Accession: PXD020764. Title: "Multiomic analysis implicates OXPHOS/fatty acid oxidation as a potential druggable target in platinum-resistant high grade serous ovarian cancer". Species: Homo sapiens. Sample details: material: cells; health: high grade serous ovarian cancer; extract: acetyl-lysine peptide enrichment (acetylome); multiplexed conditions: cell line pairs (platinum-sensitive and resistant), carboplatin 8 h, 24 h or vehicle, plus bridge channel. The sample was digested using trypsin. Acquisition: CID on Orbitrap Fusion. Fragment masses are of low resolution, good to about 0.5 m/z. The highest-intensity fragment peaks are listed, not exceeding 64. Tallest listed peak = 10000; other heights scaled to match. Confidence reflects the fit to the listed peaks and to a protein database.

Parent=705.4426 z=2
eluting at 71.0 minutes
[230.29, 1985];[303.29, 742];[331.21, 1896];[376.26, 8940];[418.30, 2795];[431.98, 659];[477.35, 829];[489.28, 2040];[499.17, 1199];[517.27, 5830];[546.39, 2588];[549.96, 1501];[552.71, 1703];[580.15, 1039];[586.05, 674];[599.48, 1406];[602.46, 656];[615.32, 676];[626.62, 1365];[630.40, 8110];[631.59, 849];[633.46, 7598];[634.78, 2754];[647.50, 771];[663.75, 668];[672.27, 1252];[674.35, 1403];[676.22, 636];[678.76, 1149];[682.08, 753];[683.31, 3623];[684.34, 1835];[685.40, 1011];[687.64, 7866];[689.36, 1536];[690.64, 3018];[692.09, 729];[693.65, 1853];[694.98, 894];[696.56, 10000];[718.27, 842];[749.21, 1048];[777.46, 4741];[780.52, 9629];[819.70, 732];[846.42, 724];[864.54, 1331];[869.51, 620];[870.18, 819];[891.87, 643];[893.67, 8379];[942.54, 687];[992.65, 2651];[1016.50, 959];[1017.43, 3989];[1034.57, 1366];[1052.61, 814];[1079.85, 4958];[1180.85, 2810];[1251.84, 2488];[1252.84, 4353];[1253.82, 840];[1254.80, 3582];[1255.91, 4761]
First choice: [TMT6plex]-TSVLFSK[Acetyl]K[TMT6plex] (99%)
Modifications: a TMT 6/10/11-plex tag on the N-terminus, acetylation on K7 and a TMT 6/10/11-plex tag on K8
Formula: C60[13C]8H114N12[15N]2O17
Precursor mass error: +0.8 ppm
Intensity explained: 54%
Bonds covered: 7 of 7
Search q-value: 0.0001
Protein: Peregrin (BRPF1, P55201)
Taxon: Homo sapiens
Stretches of unproven order: none
Labelled peaks:
303.29 a1+
331.21 b1+
376.26 y1+
418.30 b2+
489.28 a3+
517.27 b3+
546.39 y2+
602.46 a4+
615.32 y3-H2O+
630.40 b4+
631.59 b4+ iso1
633.46 y3+
696.56 precursor-H2O++
777.46 b5+
780.52 y4+
846.42 b6-H2O+
864.54 b6+
893.67 y5+
992.65 y6+
1034.57 b7+
1079.85 y7+